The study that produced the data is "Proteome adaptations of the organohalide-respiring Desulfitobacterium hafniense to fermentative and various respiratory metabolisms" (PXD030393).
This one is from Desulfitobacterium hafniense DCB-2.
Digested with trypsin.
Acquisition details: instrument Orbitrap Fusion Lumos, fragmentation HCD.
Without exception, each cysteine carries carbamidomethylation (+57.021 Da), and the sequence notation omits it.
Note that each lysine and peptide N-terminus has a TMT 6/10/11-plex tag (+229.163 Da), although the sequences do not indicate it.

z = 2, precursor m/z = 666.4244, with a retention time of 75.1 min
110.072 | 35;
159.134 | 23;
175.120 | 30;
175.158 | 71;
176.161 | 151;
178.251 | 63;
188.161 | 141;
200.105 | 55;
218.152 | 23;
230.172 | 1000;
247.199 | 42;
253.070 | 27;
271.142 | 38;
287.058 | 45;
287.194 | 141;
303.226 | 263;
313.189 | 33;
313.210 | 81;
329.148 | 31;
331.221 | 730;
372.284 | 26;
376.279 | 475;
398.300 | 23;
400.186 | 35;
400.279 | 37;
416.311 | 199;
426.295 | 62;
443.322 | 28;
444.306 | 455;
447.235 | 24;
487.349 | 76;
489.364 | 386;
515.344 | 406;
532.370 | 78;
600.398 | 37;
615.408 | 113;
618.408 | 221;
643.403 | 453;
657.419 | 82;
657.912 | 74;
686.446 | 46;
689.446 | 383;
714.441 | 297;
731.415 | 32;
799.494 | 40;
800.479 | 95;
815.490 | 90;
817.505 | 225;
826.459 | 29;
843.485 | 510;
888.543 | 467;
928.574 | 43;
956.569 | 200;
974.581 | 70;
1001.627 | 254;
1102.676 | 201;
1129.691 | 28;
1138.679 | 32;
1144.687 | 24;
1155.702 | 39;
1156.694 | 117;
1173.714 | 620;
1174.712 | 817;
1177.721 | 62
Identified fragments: cleaved tag 230.172 | b(1) 331.221 | b(6) 843.485 | y(1) 376.279 | y(6) 888.543 | b(2) 444.306 | b(4) 643.403 | b(3) 515.344 | y(2) 489.364 | y(4) 689.446 | b(5) 714.441 | a(1) 303.226 | y(7) 1001.627 | y(5) 817.505 | y(3) 618.408 | b(7) 956.569 | a(2) 416.311 | a(4) 615.408 | y(5)-NH3 800.479 | a(6) 815.490 | precursor-H2O²⁺ 657.419 | a(3) 487.349 | precursor-NH3²⁺ 657.912 | b(2)-H2O 426.295 | int. AQ 200.105 | a(5) 686.446 | a(7) 928.574 | y(5)-H2O 799.494 | int. AQA 271.142 | y(3)-H2O 600.398 | int. AQAE 400.186 | int. IAQ 313.189 | int. QAE 329.148 | b(6)-NH3 826.459
Rank 1: TIAQAELK
Chance of being right: 99%
Elemental formula: C54[13C]8H108N12[15N]2O17
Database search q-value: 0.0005
Protein match: FMN-binding domain protein (Dhaf_0738, B8FW16)
Measured neutral mass: 1330.834 Da
Peptide ends: one end was not made by the enzyme
Residues whose order the peaks leave open: none